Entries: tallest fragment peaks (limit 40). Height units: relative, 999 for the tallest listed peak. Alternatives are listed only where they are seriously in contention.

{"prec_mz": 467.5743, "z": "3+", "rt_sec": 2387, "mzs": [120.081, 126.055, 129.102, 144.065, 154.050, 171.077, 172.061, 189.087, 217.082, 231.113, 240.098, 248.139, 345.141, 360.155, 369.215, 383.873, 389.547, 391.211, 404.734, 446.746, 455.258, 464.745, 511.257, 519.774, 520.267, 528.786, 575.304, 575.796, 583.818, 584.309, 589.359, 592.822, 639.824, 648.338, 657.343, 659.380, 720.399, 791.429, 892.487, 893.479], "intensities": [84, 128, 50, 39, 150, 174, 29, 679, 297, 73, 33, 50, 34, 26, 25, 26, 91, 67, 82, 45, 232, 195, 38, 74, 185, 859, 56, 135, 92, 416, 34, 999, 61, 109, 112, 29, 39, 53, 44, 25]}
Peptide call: SEQFTAMFRRK
Probability: 0.99
Mods: none
Formula: C61H97N19O17S
Calculated monoisotopic mass: 1399.7031 Da
Explained intensity: 57%
Cleavages seen: 6 of 10
Precursor neutral mass: 1399.701 Da
Stretches of unproven order: M7-K11
Peak annotations: imm. F 120.081; y(1)-H2O 129.102; a(2) 189.087; b(2) 217.082; b(3) 345.141; y(5)^2 369.215; y(6)^2 404.734; y(7)-NH3^2 446.746; y(7)^2 455.258; y(9)-H2O^2 583.818; y(9)-NH3^2 584.309; y(4)-NH3 589.359; y(9)^2 592.822; y(10)-H2O^2 648.338; y(10)^2 657.343; y(5)-NH3 720.399; y(6)-NH3 791.429; y(7)-NH3 892.487

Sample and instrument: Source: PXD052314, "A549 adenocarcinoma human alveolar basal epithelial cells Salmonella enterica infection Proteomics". Species listed for the study: Escherichia coli and Homo sapiens. Sample conditions: strain: A549; material: cells. There was no protease digestion in this experiment. Mass spectrometer Orbitrap Exploris 480, fragmentation HCD.